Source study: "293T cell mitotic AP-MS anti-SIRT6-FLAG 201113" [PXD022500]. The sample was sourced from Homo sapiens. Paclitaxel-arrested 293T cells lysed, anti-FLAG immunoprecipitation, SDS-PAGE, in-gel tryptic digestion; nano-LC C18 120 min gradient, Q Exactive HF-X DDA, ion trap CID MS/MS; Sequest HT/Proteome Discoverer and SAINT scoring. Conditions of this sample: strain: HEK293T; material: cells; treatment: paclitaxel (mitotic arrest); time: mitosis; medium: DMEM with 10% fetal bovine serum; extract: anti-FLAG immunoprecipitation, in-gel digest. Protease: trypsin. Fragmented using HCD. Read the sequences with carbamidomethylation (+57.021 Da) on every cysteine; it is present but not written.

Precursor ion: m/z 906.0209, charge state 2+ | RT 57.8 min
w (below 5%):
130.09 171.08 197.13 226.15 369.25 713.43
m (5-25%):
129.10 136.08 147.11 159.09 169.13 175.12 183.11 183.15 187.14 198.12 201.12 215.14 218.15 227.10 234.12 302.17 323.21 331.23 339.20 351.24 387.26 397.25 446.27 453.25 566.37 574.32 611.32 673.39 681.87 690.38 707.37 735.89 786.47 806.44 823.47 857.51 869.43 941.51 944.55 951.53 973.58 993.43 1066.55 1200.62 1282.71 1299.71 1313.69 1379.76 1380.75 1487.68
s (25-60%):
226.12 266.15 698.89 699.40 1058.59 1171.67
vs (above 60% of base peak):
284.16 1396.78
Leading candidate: ISTLPQLNSALVQDLAK
Conf.: 99%
Close rivals: none in contention
Molecular formula: C80H139N21O26
Calculated monoisotopic mass: 1810.0200 Da
Share of listed intensity explained: 70%
Backbone bonds with an ion: 14 of 16
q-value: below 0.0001
Source protein: G2/mitotic-specific cyclin-B1 (CCNB1, P14635)
Position in protein: 412-428
Organism: Homo sapiens
Precursor neutral mass: 1810.027 Da
Residues whose order the peaks leave open: I1-S2, P5-Q6
What each peak is: 129.10 y1-H2O+ | 130.09 y1-NH3+ | 147.11 y1+ | 183.11 b2-H2O+ | 187.14 internal-TL-CO | 197.13 internal-TL-H2O | 198.12 internal-PQ-CO | 201.12 b2+ | 215.14 internal-TL | 218.15 y2+ | 226.12 internal-PQ | 284.16 b3-H2O+ | 302.17 b3+ | 331.23 y3+ | 339.20 internal-LPQ | 397.25 b4-H2O+ | 446.27 y4+ | 453.25 internal-PQLN | 574.32 y5+ | 611.32 internal-PQLNSA | 673.39 y6+ | 690.38 y13-NH3++ | 698.89 y13++ | 699.40 y13++ isotope | 786.47 y7+ | 857.51 y8+ | 944.55 y9+ | 1058.59 y10+ | 1171.67 y11+ | 1282.71 y12-NH3+ | 1379.76 y13-NH3+ | 1396.78 y13+